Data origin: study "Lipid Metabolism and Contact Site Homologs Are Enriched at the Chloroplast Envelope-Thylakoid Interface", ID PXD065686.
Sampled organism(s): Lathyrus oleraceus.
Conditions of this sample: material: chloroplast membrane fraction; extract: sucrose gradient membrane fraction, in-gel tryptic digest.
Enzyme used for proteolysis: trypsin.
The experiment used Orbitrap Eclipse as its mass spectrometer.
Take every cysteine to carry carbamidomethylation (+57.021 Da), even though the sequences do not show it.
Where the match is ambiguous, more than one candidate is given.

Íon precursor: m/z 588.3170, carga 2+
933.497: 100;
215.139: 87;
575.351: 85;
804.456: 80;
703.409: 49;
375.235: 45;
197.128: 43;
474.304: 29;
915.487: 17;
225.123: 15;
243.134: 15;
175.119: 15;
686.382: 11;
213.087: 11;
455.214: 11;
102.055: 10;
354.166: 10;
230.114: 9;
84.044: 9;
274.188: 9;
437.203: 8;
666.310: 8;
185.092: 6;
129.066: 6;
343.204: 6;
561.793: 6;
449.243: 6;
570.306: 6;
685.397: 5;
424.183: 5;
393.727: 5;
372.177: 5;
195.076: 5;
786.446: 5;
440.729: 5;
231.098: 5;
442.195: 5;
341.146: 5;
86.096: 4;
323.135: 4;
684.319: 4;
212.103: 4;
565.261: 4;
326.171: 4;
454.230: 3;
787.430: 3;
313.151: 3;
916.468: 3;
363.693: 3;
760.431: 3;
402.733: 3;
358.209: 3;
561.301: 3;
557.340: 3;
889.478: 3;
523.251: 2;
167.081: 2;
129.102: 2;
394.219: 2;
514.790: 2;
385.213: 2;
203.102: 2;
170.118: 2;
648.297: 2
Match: EIETQTVTVR
Reliability: secure
Other candidates: -
Modifications: none
Error: +0.1 ppm
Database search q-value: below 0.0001
Protein match: threonine--tRNA ligase (KIW84_053043, A0A9D5AG57)
Location: 616-625
Protein's organism: Pisum sativum
Order not shown by the fragments: E1-I2
Labelled peaks: 175.12 -> y1; 274.19 -> y2; 375.24 -> y3; 474.30 -> y4; 575.35 -> y5; 703.41 -> y6; 804.46 -> y7; 402.73 -> y7 2+; 933.50 -> y8; 243.13 -> b2; 372.18 -> b3; 358.21 -> y3-NH3; 557.34 -> y5-H2O; 685.40 -> y6-H2O; 686.38 -> y6-NH3; 343.20 -> y6-H2O 2+; 786.45 -> y7-H2O; 787.43 -> y7-NH3; 393.73 -> y7-H2O 2+; 394.22 -> y7-NH3 2+; 915.49 -> y8-H2O; 916.47 -> y8-NH3; 514.79 -> y9-H2O 2+; 225.12 -> b2-H2O; 354.17 -> b3-H2O; 455.21 -> b4-H2O; 684.32 -> b6-H2O; 102.06 -> a1; 215.14 -> a2; 203.10 -> int(ET-CO); 212.10 -> int(TQ-H2O); 213.09 -> int(ET-H2O); 230.11 -> int(TQ); 231.10 -> int(ET); 84.04 -> imm. E-H2O; 86.10 -> imm. L/I